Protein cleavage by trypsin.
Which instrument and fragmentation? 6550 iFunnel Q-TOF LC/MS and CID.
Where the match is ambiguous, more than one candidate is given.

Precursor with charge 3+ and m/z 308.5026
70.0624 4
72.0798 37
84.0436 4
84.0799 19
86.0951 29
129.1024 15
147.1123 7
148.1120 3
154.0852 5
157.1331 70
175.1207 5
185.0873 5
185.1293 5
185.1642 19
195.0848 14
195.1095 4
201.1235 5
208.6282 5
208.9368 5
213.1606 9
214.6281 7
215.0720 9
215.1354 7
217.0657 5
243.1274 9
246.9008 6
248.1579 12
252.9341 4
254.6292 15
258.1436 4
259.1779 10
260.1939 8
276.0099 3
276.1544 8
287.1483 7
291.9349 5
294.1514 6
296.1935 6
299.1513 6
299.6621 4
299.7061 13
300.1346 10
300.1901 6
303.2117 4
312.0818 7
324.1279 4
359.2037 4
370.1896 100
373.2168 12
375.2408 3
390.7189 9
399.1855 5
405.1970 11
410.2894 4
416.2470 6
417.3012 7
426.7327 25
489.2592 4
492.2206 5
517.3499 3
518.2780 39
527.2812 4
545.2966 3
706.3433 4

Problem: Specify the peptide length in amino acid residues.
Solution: Peptide length = 9 residues.

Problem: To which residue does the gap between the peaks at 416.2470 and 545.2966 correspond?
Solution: Observed difference: 129.0496. Matching residue: glutamate (E). Residue mass: 129.0426.

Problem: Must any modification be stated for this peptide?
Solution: None to report.

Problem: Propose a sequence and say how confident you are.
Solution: AIGHEPATK
Conf.: 98%
Alternatives: -

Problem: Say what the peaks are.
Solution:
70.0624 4 imm(P)
72.0798 37 ?
84.0436 4 imm(E-H2O)
84.0799 19 imm(K-NH3)
86.0951 29 imm(L/I)
129.1024 15 y1-H2O
147.1123 7 y1
148.1120 3 ?
154.0852 5 ?
157.1331 70 a2
175.1207 5 ?
185.0873 5 ?
185.1293 5 b2
185.1642 19 ?
195.0848 14 ?
195.1095 4 ?
201.1235 5 ?
208.6282 5 y4^2+
208.9368 5 ?
213.1606 9 ?
214.6281 7 ?
215.0720 9 ?
215.1354 7 ?
217.0657 5 ?
243.1274 9 ?
246.9008 6 ?
248.1579 12 y2
252.9341 4 ?
254.6292 15 b5^2+
258.1436 4 ?
259.1779 10 ?
260.1939 8 ?
276.0099 3 ?
276.1544 8 ?
287.1483 7 ?
291.9349 5 ?
294.1514 6 b6-H2O^2+
296.1935 6 ?
299.1513 6 ?
299.6621 4 ?
299.7061 13 ?
300.1346 10 ?
300.1901 6 ?
303.2117 4 ?
312.0818 7 ?
324.1279 4 int. GHE
359.2037 4 ?
370.1896 100 y7^2+
373.2168 12 ?
375.2408 3 ?
390.7189 9 ?
399.1855 5 int. EPAT
405.1970 11 ?
410.2894 4 ?
416.2470 6 y4
417.3012 7 ?
426.7327 25 y8^2+
489.2592 4 ?
492.2206 5 ?
517.3499 3 ?
518.2780 39 ?
527.2812 4 y5-H2O
545.2966 3 y5
706.3433 4 ?

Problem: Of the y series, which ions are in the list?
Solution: y1, y2, y4, y5, y7 and y8.

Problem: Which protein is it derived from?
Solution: Thioredoxin reductase 2 (L484_007054, W9RKP0, Morus notabilis), residues 293 to 301.

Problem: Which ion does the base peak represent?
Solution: m/z 370.1896 is identified as y7^2+, representing the last 7 residues (GHEPATK), charge 2+.

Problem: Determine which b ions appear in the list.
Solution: b2 and b5.